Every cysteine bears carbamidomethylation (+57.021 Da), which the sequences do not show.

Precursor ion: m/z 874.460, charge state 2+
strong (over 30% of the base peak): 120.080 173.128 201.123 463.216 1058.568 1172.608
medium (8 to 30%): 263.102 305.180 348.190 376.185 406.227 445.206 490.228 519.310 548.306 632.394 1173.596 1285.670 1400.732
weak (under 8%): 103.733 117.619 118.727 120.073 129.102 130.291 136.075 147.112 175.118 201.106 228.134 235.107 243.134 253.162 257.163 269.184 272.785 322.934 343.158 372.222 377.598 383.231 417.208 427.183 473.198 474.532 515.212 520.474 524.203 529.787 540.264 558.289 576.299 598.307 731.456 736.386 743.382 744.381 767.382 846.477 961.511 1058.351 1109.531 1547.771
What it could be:
#1 SIFDINPDDVLLTSAK (99%)
Modifications: none
Chemical formula: C78H126N18O27
Monoisotopic mass: 1746.9040 Da
Share of listed intensity explained: 80%
Measured neutral mass: 1746.905 Da
Residues whose order the peaks leave open: S1-I2, S14-A15
Annotated peaks: 120.080 [imm(F)]; 129.102 [y1-H2O+]; 147.112 [y1+]; 173.128 [a2+]; 201.123 [b2+]; 228.134 [IN internal]; 235.107 [FD-CO internal]; 263.102 [FD internal]; 305.180 [y3+]; 343.158 [DIN internal]; 348.190 [b3+]; 376.185 [IFD internal]; 406.227 [y4+]; 427.183 [PDDV internal]; 445.206 [b4-H2O+]; 463.216 [b4+]; 490.228 [FDIN internal]; 519.310 [y5+]; 529.787 [y10++]; 540.264 [PDDVL internal]; 548.306 [a5+]; 558.289 [b5-H2O+]; 576.299 [b5+]; 632.394 [y6+]; 731.456 [y7+]; 961.511 [y9+]; 1058.568 [y10+]; 1172.608 [y11+]; 1400.732 [y13+]; 1547.771 [y14+]

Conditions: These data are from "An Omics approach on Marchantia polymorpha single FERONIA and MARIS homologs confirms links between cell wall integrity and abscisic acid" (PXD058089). The sample was taken from Marchantia polymorpha. Conditions of this sample: run type: fraction series; material: thallus with rhizoids; pooled conditions: Tak-1, Tak-2, Mpfer-1, Mpmri-1; extract: strong cation exchange fractionation; fraction: SCX fraction 6. Proteins were cut into peptides with trypsin. Acquired on Q Exactive Plus with HCD.